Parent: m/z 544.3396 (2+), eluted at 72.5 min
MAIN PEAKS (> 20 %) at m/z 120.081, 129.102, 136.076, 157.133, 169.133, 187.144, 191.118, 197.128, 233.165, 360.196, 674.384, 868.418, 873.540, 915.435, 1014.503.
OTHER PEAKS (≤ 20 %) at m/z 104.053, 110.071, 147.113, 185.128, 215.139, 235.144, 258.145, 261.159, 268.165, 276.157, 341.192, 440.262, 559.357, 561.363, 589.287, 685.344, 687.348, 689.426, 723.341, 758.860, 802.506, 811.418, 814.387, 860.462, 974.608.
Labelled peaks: 129.102 [y1-18], 147.113 [y1], 187.144 [a2], 197.128 [b2-18], 215.139 [b2], 268.165 [b3-18], 561.363 [y5], 689.426 [y6], 802.506 [y7], 873.540 [y8]
Candidate: LTALQSLITK
Confidence: high, 99%
Not ruled out: none found
PTMs: none | Theoretical neutral mass: 1086.6649 Da | Share of listed intensity explained: 24% | Backbone bonds with an ion: 5 of 9 | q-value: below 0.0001 | Neutral mass: 1086.665 Da
Likely co-fragmented peptide: FIPVYVTENMVGHK, 3+, precursor 545.29. Ions: 261.159 [b2], 341.192 [y3], 440.262 [y4], 685.344 [y6], 814.387 [y7], 915.435 [y8], 1014.503 [y9]

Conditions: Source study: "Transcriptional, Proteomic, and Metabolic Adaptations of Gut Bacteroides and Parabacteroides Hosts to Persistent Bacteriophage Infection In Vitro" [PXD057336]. The protease here was trypsin. Spectra from Orbitrap Exploris 480, fragmentation method HCD.